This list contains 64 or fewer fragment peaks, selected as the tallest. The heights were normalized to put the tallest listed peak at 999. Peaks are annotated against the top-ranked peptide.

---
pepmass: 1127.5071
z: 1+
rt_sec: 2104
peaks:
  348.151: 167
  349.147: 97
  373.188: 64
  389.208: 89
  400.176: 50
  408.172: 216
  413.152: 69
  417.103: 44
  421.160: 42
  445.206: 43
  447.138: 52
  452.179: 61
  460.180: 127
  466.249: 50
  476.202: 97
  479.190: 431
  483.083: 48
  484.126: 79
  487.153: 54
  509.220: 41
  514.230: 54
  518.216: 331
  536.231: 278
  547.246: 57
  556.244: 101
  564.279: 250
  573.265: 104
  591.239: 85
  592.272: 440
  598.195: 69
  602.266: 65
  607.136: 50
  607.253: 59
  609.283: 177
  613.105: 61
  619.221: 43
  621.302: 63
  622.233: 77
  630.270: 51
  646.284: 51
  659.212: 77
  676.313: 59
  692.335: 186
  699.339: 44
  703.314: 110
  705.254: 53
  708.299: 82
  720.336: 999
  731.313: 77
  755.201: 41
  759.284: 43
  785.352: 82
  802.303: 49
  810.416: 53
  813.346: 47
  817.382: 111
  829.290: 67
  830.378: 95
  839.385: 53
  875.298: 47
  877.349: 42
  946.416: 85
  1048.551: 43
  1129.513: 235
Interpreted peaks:
ion	m/z
b3	348.151
internal MIQ	373.188
y3	408.172
internal AEMI	445.206
b4	479.190
y4-H2O	518.216
y4	536.231
a5	564.279
b5	592.272
a6	692.335
b6	720.336
b7	817.382
b8	946.416
What it could be: {"FAEMIQPEY": "confident, 99%"}
Modified residues: none
Formula: C52H74N10O16S
Mass error: -0.6 ppm
Matched intensity: 50%
Order taken from the database: F1-E3

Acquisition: Taxonomy: Homo sapiens. Undigested sample; no protease applied. Mass spectrometer used: Bruker Daltonics timsTOF series.